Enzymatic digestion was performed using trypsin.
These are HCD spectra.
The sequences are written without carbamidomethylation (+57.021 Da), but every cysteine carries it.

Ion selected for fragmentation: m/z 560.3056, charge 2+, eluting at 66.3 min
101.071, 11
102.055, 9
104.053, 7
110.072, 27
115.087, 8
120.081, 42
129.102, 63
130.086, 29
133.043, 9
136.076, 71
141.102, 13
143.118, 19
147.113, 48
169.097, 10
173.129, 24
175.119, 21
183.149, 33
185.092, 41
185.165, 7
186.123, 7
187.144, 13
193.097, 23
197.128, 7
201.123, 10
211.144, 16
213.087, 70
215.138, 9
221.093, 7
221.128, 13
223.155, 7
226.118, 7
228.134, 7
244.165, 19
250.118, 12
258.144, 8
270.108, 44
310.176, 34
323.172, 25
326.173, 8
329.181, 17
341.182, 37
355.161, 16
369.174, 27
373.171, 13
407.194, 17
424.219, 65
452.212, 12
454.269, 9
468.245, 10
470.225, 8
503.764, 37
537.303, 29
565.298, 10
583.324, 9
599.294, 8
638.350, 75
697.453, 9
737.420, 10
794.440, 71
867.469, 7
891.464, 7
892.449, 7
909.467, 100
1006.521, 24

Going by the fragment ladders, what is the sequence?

The precursor at m/z 560.3056, charge 2+, has a neutral mass of 1118.597 Da.

Starting from water plus a proton (19.018), the y series reads from the C-terminus:
y1 147.113: +128.095 = K
y2 310.176: +163.063 = Y
y3 424.219: +114.043 = N
y4 537.303: +113.084 = L/I
y5 638.350: +101.047 = T
y6 737.420: +99.070 = V
y7 794.440: +57.020 = G
y8 909.467: +115.027 = D
y9 1006.521: +97.054 = P
The gap from the last y ion to the whole peptide (MH+) is 113.08, which corresponds to L/I

b series, N-terminal end first, starting from the mass of a proton (1.007):
b2 211.144: +210.137 = a gap (could be L/I + P, in either order)
b3 326.173: +115.029 = D

Match: LPDGVTINYK, calculated mass 1118.597 Da. Note that the steps do not separate L from I.

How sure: very strong, 99%
Peak annotations: 147.113 y1 +K | 310.176 y2 +Y | 424.219 y3 +N | 537.303 y4 +I | 638.350 y5 +T | 737.420 y6 +V | 794.440 y7 +G | 909.467 y8 +D | 1006.521 y9 +P | 503.764 y9++ | 211.144 b2 +LP | 326.173 b3 +D | 129.102 y1-H2O | 130.086 y1-NH3 | 407.194 y3-NH3 | 891.464 y8-H2O | 892.449 y8-NH3 | 565.298 b6-H2O | 183.149 a2 | 173.129 int VT-CO | 185.092 int PD-CO | 187.144 int TI-CO | 197.128 int TI-H2O | 201.123 int VT | 213.087 int PD | 215.138 int TI | 228.134 int IN | 258.144 int GVT | 270.108 int PDG | 329.181 int TIN | 369.174 int PDGV | 373.171 int DGVT | 470.225 int PDGVT | 136.076 Y immonium